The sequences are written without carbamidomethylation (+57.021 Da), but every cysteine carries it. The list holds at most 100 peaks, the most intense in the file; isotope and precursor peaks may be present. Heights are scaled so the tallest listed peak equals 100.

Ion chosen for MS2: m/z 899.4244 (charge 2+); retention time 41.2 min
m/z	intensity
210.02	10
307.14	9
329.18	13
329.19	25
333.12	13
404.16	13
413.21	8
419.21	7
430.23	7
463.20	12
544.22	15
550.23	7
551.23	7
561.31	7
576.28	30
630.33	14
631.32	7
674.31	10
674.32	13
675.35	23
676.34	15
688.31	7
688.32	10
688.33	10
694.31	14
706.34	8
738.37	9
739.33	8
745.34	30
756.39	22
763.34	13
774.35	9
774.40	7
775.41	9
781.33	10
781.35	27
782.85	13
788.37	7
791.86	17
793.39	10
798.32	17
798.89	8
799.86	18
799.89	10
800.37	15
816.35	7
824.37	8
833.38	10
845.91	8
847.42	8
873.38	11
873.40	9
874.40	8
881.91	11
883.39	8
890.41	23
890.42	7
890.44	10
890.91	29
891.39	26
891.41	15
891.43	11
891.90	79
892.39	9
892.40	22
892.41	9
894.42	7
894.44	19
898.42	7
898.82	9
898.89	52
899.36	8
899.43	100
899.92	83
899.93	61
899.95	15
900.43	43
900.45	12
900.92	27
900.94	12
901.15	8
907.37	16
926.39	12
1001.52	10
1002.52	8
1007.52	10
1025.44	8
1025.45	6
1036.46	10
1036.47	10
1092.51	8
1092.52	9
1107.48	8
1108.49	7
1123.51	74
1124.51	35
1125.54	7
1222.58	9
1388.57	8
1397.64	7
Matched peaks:
899.43	parent^2
1123.51	y10
899.93	parent^2 13C
1124.51	y10 13C
745.34	y7
576.28	b5
890.91	parent-17^2
329.19	y3
890.41	parent-18^2
675.35	b6
891.41	parent-17^2 13C
463.20	b4
674.31	y6
1036.47	y9
873.40	y8
1222.58	y11
874.40	y8 13C
413.21	y4-17
798.89	y14^2
430.23	y4
Likeliest peptide: NSFNLVSYQAEDTPGR [0.99]
Modifications: none
Theoretical neutral mass: 1796.8329 Da
Error: +0.7 ppm
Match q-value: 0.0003
Measured neutral mass: 1796.834 Da
Stretches of unproven order: N1-S2, F3-N4, E11-D12, P14-R16

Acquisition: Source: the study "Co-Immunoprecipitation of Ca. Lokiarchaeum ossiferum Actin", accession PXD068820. Sample species: Candidatus Lokiarchaeum ossiferum. The sample: material: formaldehyde-crosslinked cell lysate; treatment: anti-Lokiactin antibody pull-down; extract: immunoprecipitation, on-bead digest. The sample was digested using trypsin. MS used: timsTOF HT.